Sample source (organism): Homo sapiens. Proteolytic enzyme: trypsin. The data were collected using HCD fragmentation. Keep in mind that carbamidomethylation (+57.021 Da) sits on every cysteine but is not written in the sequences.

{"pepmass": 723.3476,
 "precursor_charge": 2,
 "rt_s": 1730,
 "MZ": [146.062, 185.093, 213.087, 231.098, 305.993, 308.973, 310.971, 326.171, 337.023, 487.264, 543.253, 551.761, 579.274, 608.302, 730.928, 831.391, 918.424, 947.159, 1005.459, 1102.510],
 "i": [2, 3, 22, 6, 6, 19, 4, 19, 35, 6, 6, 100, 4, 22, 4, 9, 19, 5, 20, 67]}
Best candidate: ETLPSSSQENTPR
How sure: 0.99
PTMs: none | Precursor error: +0.9 ppm | Intensity explained: 79% | Backbone bonds with an ion: 6 of 12 | Protein: Tyrosine-protein phosphatase non-receptor type 20 (PTPN20, Q4JDL3) | Position in protein: 29-41 | Organism: Homo sapiens | Order not shown by the fragments: E1-T2, S7-E9, N10-R13
What each peak is:
185.093  PS internal
213.087  b2-H2O
231.098  b2
326.171  b3-H2O
487.264  y4
543.253  y10-NH3 2+
551.761  y10 2+
608.302  y11 2+
831.391  y7
918.424  y8
1005.459  y9
1102.510  y10